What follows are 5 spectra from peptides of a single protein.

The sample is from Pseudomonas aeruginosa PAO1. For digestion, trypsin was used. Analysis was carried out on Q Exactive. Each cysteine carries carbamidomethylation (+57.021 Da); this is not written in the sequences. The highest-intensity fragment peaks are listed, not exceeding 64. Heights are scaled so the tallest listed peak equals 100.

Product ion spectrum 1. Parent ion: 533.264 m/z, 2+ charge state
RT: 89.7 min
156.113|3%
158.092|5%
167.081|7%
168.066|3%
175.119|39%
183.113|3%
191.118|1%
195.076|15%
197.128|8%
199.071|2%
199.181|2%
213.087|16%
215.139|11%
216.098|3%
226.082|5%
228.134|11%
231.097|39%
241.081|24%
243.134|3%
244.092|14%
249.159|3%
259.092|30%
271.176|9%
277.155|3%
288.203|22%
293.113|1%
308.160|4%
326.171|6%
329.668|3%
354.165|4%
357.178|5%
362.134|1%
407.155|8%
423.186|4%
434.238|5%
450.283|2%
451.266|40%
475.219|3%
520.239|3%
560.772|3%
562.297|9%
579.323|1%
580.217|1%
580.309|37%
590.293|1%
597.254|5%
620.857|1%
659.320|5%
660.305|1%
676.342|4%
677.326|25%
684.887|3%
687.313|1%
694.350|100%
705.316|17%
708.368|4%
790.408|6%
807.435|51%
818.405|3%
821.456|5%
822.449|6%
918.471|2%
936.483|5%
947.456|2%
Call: EEINEYLR
Chance of being right: 0.99
Annotated peaks:
156.113|3% (unassigned)
158.092|5% (y(1)-NH3)
167.081|7% (unassigned)
168.066|3% (unassigned)
175.119|39% (y(1))
183.113|3% (unassigned)
191.118|1% (unassigned)
195.076|15% (unassigned)
197.128|8% (unassigned)
199.071|2% (unassigned)
199.181|2% (unassigned)
213.087|16% (unassigned)
215.139|11% (EI-CO internal)
216.098|3% (NE-CO internal)
226.082|5% (NE-H2O internal)
228.134|11% (IN internal)
231.097|39% (a(2))
241.081|24% (b(2)-H2O)
243.134|3% (EI internal)
244.092|14% (NE internal)
249.159|3% (YL-CO internal)
259.092|30% (b(2))
271.176|9% (y(2)-NH3)
277.155|3% (YL internal)
288.203|22% (y(2))
293.113|1% (EY internal)
308.160|4% (unassigned)
326.171|6% (unassigned)
329.668|3% (unassigned)
354.165|4% (b(3)-H2O)
357.178|5% (EIN internal)
362.134|1% (unassigned)
407.155|8% (NEY internal)
423.186|4% (unassigned)
434.238|5% (y(3)-NH3)
450.283|2% (unassigned)
451.266|40% (y(3))
475.219|3% (unassigned)
520.239|3% (INEY internal)
560.772|3% (unassigned)
562.297|9% (y(4)-H2O)
579.323|1% (unassigned)
580.217|1% (unassigned)
580.309|37% (y(4))
590.293|1% (unassigned)
597.254|5% (b(5)-H2O)
620.857|1% (unassigned)
659.320|5% (unassigned)
660.305|1% (unassigned)
676.342|4% (y(5)-H2O)
677.326|25% (y(5)-NH3)
684.887|3% (unassigned)
687.313|1% (unassigned)
694.350|100% (y(5))
705.316|17% (unassigned)
708.368|4% (unassigned)
790.408|6% (y(6)-NH3)
807.435|51% (y(6))
818.405|3% (unassigned)
821.456|5% (unassigned)
822.449|6% (unassigned)
918.471|2% (y(7)-H2O)
936.483|5% (y(7))
947.456|2% (unassigned)

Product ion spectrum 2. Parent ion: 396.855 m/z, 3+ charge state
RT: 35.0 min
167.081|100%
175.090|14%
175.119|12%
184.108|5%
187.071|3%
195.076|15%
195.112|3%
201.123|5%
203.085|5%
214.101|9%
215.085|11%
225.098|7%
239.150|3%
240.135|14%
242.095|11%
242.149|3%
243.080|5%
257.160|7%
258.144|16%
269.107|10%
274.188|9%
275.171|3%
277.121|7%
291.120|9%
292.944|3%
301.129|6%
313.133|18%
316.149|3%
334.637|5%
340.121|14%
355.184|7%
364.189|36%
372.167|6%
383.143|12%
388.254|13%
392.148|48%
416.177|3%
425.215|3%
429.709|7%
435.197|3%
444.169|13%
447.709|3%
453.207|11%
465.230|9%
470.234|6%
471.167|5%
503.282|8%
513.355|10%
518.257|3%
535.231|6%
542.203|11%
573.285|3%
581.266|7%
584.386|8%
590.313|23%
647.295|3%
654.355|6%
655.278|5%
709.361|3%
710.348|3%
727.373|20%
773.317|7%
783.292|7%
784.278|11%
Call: QMAMHSDLQK
Chance of being right: 0.99
Annotated peaks:
167.081|100% (unassigned)
175.090|14% (MA-CO internal)
175.119|12% (unassigned)
184.108|5% (unassigned)
187.071|3% (unassigned)
195.076|15% (unassigned)
195.112|3% (unassigned)
201.123|5% (unassigned)
203.085|5% (MA internal)
214.101|9% (unassigned)
215.085|11% (unassigned)
225.098|7% (HS internal)
239.150|3% (unassigned)
240.135|14% (unassigned)
242.095|11% (b(2)-H2O)
242.149|3% (LQ internal)
243.080|5% (b(2)-NH3)
257.160|7% (y(2)-H2O)
258.144|16% (y(2)-NH3)
269.107|10% (MH internal)
274.188|9% (unassigned)
275.171|3% (y(2))
277.121|7% (unassigned)
291.120|9% (b(5)-H2O^2)
292.944|3% (unassigned)
301.129|6% (unassigned)
313.133|18% (b(3)-H2O)
316.149|3% (SDL internal)
334.637|5% (b(6)-H2O^2)
340.121|14% (unassigned)
355.184|7% (y(6)-H2O^2)
364.189|36% (y(6)^2)
372.167|6% (unassigned)
383.143|12% (unassigned)
388.254|13% (y(3))
392.148|48% (b(7)-H2O^2)
416.177|3% (unassigned)
425.215|3% (unassigned)
429.709|7% (y(7)^2)
435.197|3% (unassigned)
444.169|13% (b(4)-H2O)
447.709|3% (unassigned)
453.207|11% (HSDL internal)
465.230|9% (y(8)^2)
470.234|6% (unassigned)
471.167|5% (MHSD internal)
503.282|8% (y(4))
513.355|10% (unassigned)
518.257|3% (unassigned)
535.231|6% (unassigned)
542.203|11% (unassigned)
573.285|3% (y(5)-NH3)
581.266|7% (unassigned)
584.386|8% (unassigned)
590.313|23% (y(5))
647.295|3% (unassigned)
654.355|6% (unassigned)
655.278|5% (unassigned)
709.361|3% (y(6)-H2O)
710.348|3% (y(6)-NH3)
727.373|20% (y(6))
773.317|7% (unassigned)
783.292|7% (b(7)-H2O)
784.278|11% (b(7)-NH3)

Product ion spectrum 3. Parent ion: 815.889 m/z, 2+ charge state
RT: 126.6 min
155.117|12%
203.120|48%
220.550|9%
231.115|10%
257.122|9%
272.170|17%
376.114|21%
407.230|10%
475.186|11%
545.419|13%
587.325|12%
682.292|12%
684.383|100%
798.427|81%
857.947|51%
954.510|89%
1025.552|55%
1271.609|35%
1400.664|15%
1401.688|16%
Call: VMEDMAGVNPPAFPR
Chance of being right: 0.99
Annotated peaks:
155.117|12% (unassigned)
203.120|48% (a(2))
220.550|9% (unassigned)
231.115|10% (b(2))
257.122|9% (unassigned)
272.170|17% (y(2))
376.114|21% (MED internal)
407.230|10% (unassigned)
475.186|11% (b(4))
545.419|13% (unassigned)
587.325|12% (y(5))
682.292|12% (unassigned)
684.383|100% (y(6))
798.427|81% (y(7))
857.947|51% (unassigned)
954.510|89% (y(9))
1025.552|55% (y(10))
1271.609|35% (y(12))
1400.664|15% (y(13))
1401.688|16% (unassigned)

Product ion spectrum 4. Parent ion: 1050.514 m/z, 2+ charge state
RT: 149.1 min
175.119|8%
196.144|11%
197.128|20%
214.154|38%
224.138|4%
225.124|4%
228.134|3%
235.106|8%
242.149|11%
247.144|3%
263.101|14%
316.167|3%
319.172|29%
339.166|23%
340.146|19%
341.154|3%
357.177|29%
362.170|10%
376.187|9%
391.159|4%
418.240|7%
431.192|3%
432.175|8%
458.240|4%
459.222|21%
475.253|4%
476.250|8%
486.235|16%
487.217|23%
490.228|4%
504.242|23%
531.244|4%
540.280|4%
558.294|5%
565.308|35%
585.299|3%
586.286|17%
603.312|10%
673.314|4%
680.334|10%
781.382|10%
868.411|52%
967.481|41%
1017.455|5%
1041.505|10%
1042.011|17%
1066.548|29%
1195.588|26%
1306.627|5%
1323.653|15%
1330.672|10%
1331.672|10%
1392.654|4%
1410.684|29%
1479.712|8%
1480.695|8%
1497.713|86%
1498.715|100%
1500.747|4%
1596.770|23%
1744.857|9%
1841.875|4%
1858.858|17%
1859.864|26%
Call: QIDFVSSQEVVSTDFVGSR
Chance of being right: 0.99
Annotated peaks:
175.119|8% (y(1))
196.144|11% (unassigned)
197.128|20% (unassigned)
214.154|38% (a(2))
224.138|4% (b(2)-H2O)
225.124|4% (b(2)-NH3)
228.134|3% (unassigned)
235.106|8% (DF-CO internal)
242.149|11% (b(2))
247.144|3% (FV internal)
263.101|14% (DF internal)
316.167|3% (unassigned)
319.172|29% (y(3))
339.166|23% (b(3)-H2O)
340.146|19% (b(3)-NH3)
341.154|3% (unassigned)
357.177|29% (b(3))
362.170|10% (DFV internal)
376.187|9% (IDF internal)
391.159|4% (unassigned)
418.240|7% (y(4))
431.192|3% (unassigned)
432.175|8% (unassigned)
458.240|4% (unassigned)
459.222|21% (unassigned)
475.253|4% (IDFV internal)
476.250|8% (a(4))
486.235|16% (b(4)-H2O)
487.217|23% (b(4)-NH3)
490.228|4% (unassigned)
504.242|23% (b(4))
531.244|4% (unassigned)
540.280|4% (unassigned)
558.294|5% (unassigned)
565.308|35% (y(5))
585.299|3% (b(5)-H2O)
586.286|17% (b(5)-NH3)
603.312|10% (b(5))
673.314|4% (b(6)-NH3)
680.334|10% (y(6))
781.382|10% (y(7))
868.411|52% (y(8))
967.481|41% (y(9))
1017.455|5% (b(9)-NH3)
1041.505|10% (parent-H2O^2)
1042.011|17% (parent-H2O^2 13C)
1066.548|29% (y(10))
1195.588|26% (y(11))
1306.627|5% (y(12)-NH3)
1323.653|15% (y(12))
1330.672|10% (unassigned)
1331.672|10% (unassigned)
1392.654|4% (unassigned)
1410.684|29% (y(13))
1479.712|8% (y(14)-H2O)
1480.695|8% (y(14)-NH3)
1497.713|86% (y(14))
1498.715|100% (y(14) 13C)
1500.747|4% (unassigned)
1596.770|23% (y(15))
1744.857|9% (unassigned)
1841.875|4% (unassigned)
1858.858|17% (unassigned)
1859.864|26% (unassigned)

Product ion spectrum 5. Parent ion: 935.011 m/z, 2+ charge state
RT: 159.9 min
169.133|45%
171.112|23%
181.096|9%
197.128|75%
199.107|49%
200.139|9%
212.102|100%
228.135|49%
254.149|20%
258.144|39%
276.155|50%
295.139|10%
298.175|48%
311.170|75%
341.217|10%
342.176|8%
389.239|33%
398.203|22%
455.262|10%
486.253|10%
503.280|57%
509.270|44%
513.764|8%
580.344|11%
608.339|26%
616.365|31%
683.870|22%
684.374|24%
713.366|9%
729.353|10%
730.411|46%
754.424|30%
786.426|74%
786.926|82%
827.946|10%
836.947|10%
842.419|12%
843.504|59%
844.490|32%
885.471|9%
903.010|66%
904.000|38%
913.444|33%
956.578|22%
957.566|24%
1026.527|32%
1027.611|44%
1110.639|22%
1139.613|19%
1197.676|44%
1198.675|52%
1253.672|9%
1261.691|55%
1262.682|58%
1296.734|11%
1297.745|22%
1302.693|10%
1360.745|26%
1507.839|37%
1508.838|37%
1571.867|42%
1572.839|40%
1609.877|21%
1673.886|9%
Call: VPTPNVSM[Oxidation]AILNLNLEK
Chance of being right: 0.99
Annotated peaks:
169.133|45% (a(2))
171.112|23% (PT-CO internal)
181.096|9% (PT-H2O internal)
197.128|75% (b(2))
199.107|49% (PT internal)
200.139|9% (LN-CO internal)
212.102|100% (PN internal)
228.135|49% (LN internal)
254.149|20% (unassigned)
258.144|39% (y(2)-H2O)
276.155|50% (y(2))
295.139|10% (unassigned)
298.175|48% (b(3))
311.170|75% (PNV internal)
341.217|10% (ILN internal)
342.176|8% (NLN internal)
389.239|33% (y(3))
398.203|22% (PNVS internal)
455.262|10% (LNLN internal)
486.253|10% (y(4)-NH3)
503.280|57% (y(4))
509.270|44% (b(5))
513.764|8% (unassigned)
580.344|11% (a(6))
608.339|26% (b(6))
616.365|31% (y(5))
683.870|22% (unassigned)
684.374|24% (unassigned)
713.366|9% (unassigned)
729.353|10% (unassigned)
730.411|46% (y(6))
754.424|30% (y(14)-CH4SO^2)
786.426|74% (y(14)^2)
786.926|82% (y(14)^2 13C)
827.946|10% (y(15)-H2O^2)
836.947|10% (y(15)^2)
842.419|12% (b(8))
843.504|59% (y(7))
844.490|32% (unassigned)
885.471|9% (y(16)^2)
903.010|66% (parent-CH4SO^2)
904.000|38% (unassigned)
913.444|33% (b(9))
956.578|22% (y(8))
957.566|24% (unassigned)
1026.527|32% (b(10))
1027.611|44% (y(9))
1110.639|22% (unassigned)
1139.613|19% (b(11))
1197.676|44% (y(11)-CH4SO)
1198.675|52% (y(11)-CH4SO 13C)
1253.672|9% (b(12))
1261.691|55% (y(11))
1262.682|58% (unassigned)
1296.734|11% (unassigned)
1297.745|22% (unassigned)
1302.693|10% (unassigned)
1360.745|26% (y(12))
1507.839|37% (y(14)-CH4SO)
1508.838|37% (y(14)-CH4SO 13C)
1571.867|42% (y(14))
1572.839|40% (unassigned)
1609.877|21% (unassigned)
1673.886|9% (unassigned)

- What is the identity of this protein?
  Glyceraldehyde-3-phosphate dehydrogenase-like protein (gap2, Q02PG5).

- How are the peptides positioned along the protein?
  VPTPNVSMAILNLNLEK (354-370), EEINEYLR (375-382), QMAMHSDLQK (383-392), QIDFVSSQEVVSTDFVGSR (393-411), VMEDMAGVNPPAFPR (447-461).

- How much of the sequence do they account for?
  Out of 461 residues, 69; that is 15%.